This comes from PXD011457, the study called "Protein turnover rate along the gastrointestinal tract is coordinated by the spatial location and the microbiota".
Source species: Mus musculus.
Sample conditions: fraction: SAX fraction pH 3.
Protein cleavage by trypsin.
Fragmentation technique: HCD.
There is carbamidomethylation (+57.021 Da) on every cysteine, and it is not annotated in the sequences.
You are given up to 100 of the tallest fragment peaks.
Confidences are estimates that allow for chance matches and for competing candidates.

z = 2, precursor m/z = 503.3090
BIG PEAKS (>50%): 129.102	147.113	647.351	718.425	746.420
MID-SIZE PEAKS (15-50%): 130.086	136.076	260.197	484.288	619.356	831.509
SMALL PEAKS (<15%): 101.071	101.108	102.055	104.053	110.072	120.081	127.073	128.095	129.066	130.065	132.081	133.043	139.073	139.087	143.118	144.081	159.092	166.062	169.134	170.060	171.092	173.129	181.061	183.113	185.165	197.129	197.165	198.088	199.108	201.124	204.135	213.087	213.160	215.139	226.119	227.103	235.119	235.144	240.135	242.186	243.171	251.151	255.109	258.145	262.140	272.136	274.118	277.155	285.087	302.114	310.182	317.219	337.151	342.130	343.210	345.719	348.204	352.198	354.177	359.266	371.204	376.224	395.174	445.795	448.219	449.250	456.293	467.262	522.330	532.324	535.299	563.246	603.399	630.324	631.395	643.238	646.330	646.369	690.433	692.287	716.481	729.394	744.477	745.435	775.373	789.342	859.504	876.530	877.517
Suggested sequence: DRVLYVLK (99%)
Modifications: none | Monoisotopic mass: 1004.6019 Da | Explained intensity: 70% | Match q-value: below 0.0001 | Protein: Acyl carrier protein, mitochondrial (Ndufab1, Q9CR21) | Protein positions: 81-88 | Measured neutral mass: 1004.603 Da | Order not shown by the fragments: none
Labelled peaks:
129.10 y1-H2O+
647.35 b5+
746.42 b6+
147.11 y1+
718.43 a6+
130.09 y1-NH3+
136.08 imm. Y
484.29 b4+
831.51 a7+
619.36 a5+
260.20 y2+
859.50 b7+
255.11 b2-NH3+
354.18 b3-NH3+
242.19 y2-H2O+
272.14 b2+
445.80 y7++
467.26 b4-NH3+
371.20 b3+
456.29 a4+
532.32 internal RVLY
630.32 b5-NH3+
376.22 internal VLY
101.11 imm. K
185.17 internal VL-CO
359.27 y3+
213.16 internal VL
243.17 y2-NH3+
343.21 a3+
729.39 b6-NH3+
277.16 internal LY
522.33 y4+